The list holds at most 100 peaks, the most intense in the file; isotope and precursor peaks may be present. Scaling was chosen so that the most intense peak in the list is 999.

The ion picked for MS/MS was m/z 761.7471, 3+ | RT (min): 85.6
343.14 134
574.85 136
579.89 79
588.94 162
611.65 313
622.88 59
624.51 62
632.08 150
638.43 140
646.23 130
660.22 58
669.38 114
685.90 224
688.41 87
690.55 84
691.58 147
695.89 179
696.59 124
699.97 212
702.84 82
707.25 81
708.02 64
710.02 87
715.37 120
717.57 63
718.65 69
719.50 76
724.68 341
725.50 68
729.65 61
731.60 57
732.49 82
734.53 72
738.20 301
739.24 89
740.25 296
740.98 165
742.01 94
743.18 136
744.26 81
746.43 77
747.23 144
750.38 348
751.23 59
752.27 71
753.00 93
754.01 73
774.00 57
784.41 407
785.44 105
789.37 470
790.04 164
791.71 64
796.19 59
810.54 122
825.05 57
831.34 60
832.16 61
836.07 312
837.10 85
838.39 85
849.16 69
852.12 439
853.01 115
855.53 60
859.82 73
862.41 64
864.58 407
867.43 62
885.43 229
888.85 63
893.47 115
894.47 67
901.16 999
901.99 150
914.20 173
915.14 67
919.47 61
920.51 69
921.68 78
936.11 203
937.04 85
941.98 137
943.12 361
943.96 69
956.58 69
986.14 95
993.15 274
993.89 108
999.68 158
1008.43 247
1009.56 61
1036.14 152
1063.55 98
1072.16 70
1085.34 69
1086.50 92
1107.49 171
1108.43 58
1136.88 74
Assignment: (+229.16)-VNLIDTPGHVDFTLEVER
P(correct): 85%
Modified residues: a TMT 6/10/11-plex tag on the N-terminus
Theoretical neutral mass: 2282.2110 Da
Precursor error: +3.7 ppm
Intensity explained: 22%
Order not shown by the fragments: V1-L3, P7-G8, T13-R18
Assigned peaks:
588.94	b9++
622.88	y10++
638.43	b10++
669.38	b4
695.89	b11++
699.97	y12++
746.43	y6
750.38	y13++
784.41	b5
785.44	b5 13C
864.58	y15++
885.43	b6
893.47	y7
894.47	y7 13C
1008.43	y8
1009.56	y8 13C
1107.49	y9
1108.43	y9 13C

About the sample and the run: The analysed material came from Mus musculus. The digest was prepared with trypsin. Instrument: LTQ Orbitrap Velos (fragmentation by CID). Low-resolution MS/MS; allow 0.5 m/z on fragment masses.